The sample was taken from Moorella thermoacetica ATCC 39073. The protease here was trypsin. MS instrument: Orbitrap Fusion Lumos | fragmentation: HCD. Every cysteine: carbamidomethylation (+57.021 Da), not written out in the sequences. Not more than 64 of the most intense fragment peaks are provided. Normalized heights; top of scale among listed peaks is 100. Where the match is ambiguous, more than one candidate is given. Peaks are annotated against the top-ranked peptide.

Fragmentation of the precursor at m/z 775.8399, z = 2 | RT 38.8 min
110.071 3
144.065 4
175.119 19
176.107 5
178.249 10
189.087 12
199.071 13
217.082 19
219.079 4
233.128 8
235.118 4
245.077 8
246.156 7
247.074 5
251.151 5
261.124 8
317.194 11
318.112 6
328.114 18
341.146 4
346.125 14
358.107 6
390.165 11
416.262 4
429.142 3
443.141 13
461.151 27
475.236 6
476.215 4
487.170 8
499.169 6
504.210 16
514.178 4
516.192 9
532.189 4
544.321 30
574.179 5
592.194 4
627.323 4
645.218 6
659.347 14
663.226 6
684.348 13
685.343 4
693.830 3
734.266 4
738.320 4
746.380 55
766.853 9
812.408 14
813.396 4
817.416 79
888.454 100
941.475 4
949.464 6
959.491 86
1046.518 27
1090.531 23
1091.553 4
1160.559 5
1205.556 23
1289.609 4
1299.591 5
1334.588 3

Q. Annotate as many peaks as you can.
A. 175.119 = y1, 246.156 = y2, 317.194 = y3, 416.262 = y4, 544.321 = y5, 659.347 = y6, 746.380 = y7, 817.416 = y8, 888.454 = y9, 959.491 = y10, 1090.531 = y11, 1205.556 = y12, 217.082 = b2, 346.125 = b3, 461.151 = b4, 592.194 = b5, 663.226 = b6, 734.266 = b7, 941.475 = y10-H2O, 199.071 = b2-H2O, 328.114 = b3-H2O, 443.141 = b4-H2O, 574.179 = b5-H2O, 645.218 = b6-H2O, 189.087 = a2, 219.079 = internal DM-CO, 245.077 = internal ED, 247.074 = internal DM, 318.112 = internal DMA

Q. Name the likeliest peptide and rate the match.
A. DTEDMAAASDQVAAR, near certain

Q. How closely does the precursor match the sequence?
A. Since the calculated m/z is 775.8412, the error works out to -1.7 ppm.

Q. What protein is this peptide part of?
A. Methyl-accepting chemotaxis sensory transducer (Moth_0740, Q2RKI1), residues 359 to 373; number of other genes with the same peptide: 2.